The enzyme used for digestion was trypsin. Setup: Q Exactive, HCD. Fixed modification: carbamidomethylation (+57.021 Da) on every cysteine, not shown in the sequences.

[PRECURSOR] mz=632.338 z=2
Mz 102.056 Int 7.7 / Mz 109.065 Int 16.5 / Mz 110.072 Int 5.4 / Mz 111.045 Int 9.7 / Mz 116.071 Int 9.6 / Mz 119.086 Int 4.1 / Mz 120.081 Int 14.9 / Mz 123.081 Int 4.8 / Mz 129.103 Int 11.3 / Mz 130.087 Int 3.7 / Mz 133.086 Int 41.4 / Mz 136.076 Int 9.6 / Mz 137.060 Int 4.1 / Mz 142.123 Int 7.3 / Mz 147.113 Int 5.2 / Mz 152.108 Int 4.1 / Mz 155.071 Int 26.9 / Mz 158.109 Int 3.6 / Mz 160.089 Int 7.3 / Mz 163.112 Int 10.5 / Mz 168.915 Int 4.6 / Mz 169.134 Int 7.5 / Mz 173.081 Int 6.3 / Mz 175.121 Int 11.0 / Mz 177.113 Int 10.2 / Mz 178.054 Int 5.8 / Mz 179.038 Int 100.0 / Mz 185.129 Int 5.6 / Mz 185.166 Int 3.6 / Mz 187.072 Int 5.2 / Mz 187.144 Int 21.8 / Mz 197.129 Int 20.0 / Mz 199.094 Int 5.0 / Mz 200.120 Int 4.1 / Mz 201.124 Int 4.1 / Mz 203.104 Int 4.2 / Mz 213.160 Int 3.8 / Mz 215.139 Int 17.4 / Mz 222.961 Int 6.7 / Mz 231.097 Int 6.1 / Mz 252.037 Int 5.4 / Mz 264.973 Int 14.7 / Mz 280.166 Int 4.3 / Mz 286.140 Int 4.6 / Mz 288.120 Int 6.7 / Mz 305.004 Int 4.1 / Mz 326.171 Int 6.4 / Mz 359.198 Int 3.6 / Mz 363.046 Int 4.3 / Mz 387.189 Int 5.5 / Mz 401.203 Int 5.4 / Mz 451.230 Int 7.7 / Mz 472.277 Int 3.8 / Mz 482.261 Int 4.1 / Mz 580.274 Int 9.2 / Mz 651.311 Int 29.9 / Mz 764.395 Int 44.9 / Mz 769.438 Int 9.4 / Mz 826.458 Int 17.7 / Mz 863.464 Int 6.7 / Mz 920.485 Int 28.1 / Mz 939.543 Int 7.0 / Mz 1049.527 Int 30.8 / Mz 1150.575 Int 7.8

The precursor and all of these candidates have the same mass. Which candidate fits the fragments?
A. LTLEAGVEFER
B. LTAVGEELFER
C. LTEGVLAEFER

Answer: C (LTEGVLAEFER).

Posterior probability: 99%
Fragment matches: y1 (175.121) | y3 (451.230) | y4 (580.274) | y5 (651.311) | y6 (764.395) | y7 (863.464) | y8 (920.485) | y9 (1049.527) | y10 (1150.575) | b2 (215.139) | b4 (401.203) | b2-H2O (197.129) | b3-H2O (326.171) | b5-H2O (482.261) | a2 (187.144) | internal EGV (286.140) | internal TEG (288.120) | internal TEGV (387.189) | E immonium (102.056) | F immonium (120.081)